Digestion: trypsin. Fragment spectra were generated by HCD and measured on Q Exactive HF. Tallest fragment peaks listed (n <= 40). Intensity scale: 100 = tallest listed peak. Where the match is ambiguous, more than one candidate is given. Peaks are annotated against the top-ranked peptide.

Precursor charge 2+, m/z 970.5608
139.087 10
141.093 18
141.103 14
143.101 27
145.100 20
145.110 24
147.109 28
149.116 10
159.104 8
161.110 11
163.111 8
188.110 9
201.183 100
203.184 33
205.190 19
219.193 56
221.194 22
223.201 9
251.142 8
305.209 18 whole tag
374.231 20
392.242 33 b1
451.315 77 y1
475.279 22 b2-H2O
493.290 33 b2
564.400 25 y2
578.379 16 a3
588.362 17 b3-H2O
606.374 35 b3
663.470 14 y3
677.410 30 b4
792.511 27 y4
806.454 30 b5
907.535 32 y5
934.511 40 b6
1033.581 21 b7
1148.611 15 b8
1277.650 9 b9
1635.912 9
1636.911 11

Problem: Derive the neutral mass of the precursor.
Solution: By the relation M = (m/z − 1.00728) × 2, M is 1939.107 Da.

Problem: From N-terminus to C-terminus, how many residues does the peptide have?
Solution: Its length is 12 residues.

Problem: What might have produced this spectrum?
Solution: (+304.21)-STIAEQVN(+0.98)EVLK(+304.21) (near certain, 99%)